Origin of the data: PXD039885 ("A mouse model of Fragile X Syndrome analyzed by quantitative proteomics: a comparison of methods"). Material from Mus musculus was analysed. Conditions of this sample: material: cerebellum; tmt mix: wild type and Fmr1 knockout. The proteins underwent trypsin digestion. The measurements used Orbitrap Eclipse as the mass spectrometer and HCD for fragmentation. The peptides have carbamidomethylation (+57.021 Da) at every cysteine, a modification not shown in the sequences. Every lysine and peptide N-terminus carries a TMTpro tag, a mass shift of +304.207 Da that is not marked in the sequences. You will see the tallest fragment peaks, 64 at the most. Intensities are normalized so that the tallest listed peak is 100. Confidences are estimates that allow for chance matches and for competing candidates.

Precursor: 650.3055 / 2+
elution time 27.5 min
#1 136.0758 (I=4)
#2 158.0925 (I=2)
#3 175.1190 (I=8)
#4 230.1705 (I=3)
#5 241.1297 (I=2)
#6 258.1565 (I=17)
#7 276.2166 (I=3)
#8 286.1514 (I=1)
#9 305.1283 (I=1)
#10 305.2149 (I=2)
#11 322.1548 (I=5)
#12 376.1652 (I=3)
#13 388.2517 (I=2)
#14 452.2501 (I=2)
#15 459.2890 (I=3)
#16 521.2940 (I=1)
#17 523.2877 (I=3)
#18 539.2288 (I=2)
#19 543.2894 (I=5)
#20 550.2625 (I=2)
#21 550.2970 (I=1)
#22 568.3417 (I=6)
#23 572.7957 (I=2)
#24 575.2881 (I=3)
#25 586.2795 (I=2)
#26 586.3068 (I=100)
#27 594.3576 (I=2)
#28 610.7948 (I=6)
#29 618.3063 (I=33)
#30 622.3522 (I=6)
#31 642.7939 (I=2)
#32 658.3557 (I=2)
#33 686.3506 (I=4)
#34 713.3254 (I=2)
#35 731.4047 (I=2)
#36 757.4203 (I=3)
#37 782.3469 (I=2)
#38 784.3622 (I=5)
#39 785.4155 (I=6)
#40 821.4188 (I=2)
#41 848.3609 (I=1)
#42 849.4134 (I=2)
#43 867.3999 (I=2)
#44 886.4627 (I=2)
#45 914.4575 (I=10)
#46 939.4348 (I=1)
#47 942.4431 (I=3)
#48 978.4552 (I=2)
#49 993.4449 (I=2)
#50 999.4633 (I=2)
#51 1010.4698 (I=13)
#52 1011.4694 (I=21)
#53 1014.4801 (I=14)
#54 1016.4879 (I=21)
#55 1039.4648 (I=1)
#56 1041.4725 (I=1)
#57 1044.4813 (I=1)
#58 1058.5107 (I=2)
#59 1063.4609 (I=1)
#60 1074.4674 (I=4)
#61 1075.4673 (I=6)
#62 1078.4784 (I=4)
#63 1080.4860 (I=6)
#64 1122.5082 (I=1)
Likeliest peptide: M(ox)AYYEM(ox)R (high)
Elemental formula: C50[13C]7H87N11[15N]2O17S2 | Theoretical neutral mass: 1298.5960 Da | Error: +0.4 ppm | Backbone bonds with an ion: 6 of 6 | Source protein: N-acylneuraminate cytidylyltransferase (Cmas, Q99KK2) | Protein's organism: Mus musculus | Neutral mass: 1298.596 Da
What each peak is:
#1 136.0758 (I=4) (Y immonium)
#2 158.0925 (I=2) (y1-NH3+)
#3 175.1190 (I=8) (y1+)
#4 230.1705 (I=3) (n/a)
#5 241.1297 (I=2) (n/a)
#6 258.1565 (I=17) (y2-CH4SO+)
#7 276.2166 (I=3) (n/a)
#8 286.1514 (I=1) (n/a)
#9 305.1283 (I=1) (y2-NH3+)
#10 305.2149 (I=2) (tag ion)
#11 322.1548 (I=5) (y2+)
#12 376.1652 (I=3) (n/a)
#13 388.2517 (I=2) (n/a)
#14 452.2501 (I=2) (b1+)
#15 459.2890 (I=3) (b2-CH4SO+)
#16 521.2940 (I=1) (n/a)
#17 523.2877 (I=3) (b2+)
#18 539.2288 (I=2) (n/a)
#19 543.2894 (I=5) (n/a)
#20 550.2625 (I=2) (y4-CH4SO+)
#21 550.2970 (I=1) (n/a)
#22 568.3417 (I=6) (n/a)
#23 572.7957 (I=2) (n/a)
#24 575.2881 (I=3) (n/a)
#25 586.2795 (I=2) (n/a)
#26 586.3068 (I=100) (n/a)
#27 594.3576 (I=2) (n/a)
#28 610.7948 (I=6) (n/a)
#29 618.3063 (I=33) (precursor-CH4SO++)
#30 622.3522 (I=6) (b3-CH4SO+)
#31 642.7939 (I=2) (n/a)
#32 658.3557 (I=2) (a3+)
#33 686.3506 (I=4) (b3+)
#34 713.3254 (I=2) (y5-CH4SO+)
#35 731.4047 (I=2) (n/a)
#36 757.4203 (I=3) (n/a)
#37 782.3469 (I=2) (n/a)
#38 784.3622 (I=5) (y6-CH4SO+)
#39 785.4155 (I=6) (b4-CH4SO+)
#40 821.4188 (I=2) (a4+)
#41 848.3609 (I=1) (y6+)
#42 849.4134 (I=2) (b4+)
#43 867.3999 (I=2) (n/a)
#44 886.4627 (I=2) (n/a)
#45 914.4575 (I=10) (b5-CH4SO+)
#46 939.4348 (I=1) (n/a)
#47 942.4431 (I=3) (n/a)
#48 978.4552 (I=2) (b5+)
#49 993.4449 (I=2) (n/a)
#50 999.4633 (I=2) (n/a)
#51 1010.4698 (I=13) (n/a)
#52 1011.4694 (I=21) (n/a)
#53 1014.4801 (I=14) (n/a)
#54 1016.4879 (I=21) (n/a)
#55 1039.4648 (I=1) (n/a)
#56 1041.4725 (I=1) (n/a)
#57 1044.4813 (I=1) (n/a)
#58 1058.5107 (I=2) (n/a)
#59 1063.4609 (I=1) (n/a)
#60 1074.4674 (I=4) (n/a)
#61 1075.4673 (I=6) (n/a)
#62 1078.4784 (I=4) (n/a)
#63 1080.4860 (I=6) (n/a)
#64 1122.5082 (I=1) (n/a)